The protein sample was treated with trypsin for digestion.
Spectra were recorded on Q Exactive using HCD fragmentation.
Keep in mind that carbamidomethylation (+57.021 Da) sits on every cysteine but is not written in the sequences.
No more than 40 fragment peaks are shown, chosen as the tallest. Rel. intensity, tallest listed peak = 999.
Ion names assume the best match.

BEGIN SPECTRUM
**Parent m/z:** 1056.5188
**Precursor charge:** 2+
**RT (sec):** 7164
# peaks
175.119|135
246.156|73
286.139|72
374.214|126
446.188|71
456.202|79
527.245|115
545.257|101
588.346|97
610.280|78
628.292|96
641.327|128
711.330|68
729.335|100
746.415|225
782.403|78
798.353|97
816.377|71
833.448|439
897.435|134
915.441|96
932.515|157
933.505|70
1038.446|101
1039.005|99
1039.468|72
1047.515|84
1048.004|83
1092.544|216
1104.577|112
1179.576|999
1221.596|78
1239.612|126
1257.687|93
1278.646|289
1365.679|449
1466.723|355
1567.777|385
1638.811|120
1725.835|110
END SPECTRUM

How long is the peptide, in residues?
Length: 21 residues.

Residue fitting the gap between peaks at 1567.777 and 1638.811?
Between the peaks lies a gap of 71.034, matching alanine (A), for which the residue mass is 71.037.

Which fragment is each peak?
y1 = 175.119; y2 = 246.156; y3 = 374.214; y5 = 588.346; y7 = 746.415; y8 = 833.448; y9 = 932.515; y10 = 1092.544; y11 = 1179.576; y12 = 1278.646; y13 = 1365.679; y14 = 1466.723; y15 = 1567.777; y16 = 1638.811; y17 = 1725.835; b3 = 286.139; b6 = 545.257; b6-H2O = 527.245; b7-H2O = 628.292; b8-H2O = 729.335; b9-H2O = 816.377; b10-H2O = 915.441; precursor-H2O^2 = 1047.515; precursor-NH3^2 = 1048.004

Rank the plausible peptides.
VDATSATTSVSCVSGTTLQAR
How sure: secure

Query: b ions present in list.
b3 and b6.

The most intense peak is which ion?
Assignment for m/z 1179.576: y11, i.e. the last 11 residues (SCVSGTTLQAR), charge 1+.

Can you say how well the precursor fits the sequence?
theoretical_mz=1056.5155; error=+3.1 ppm.

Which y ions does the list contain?
y1, y2, y3, y5, y7, y8, y9, y10, y11, y12, y13, y14, y15, y16 and y17.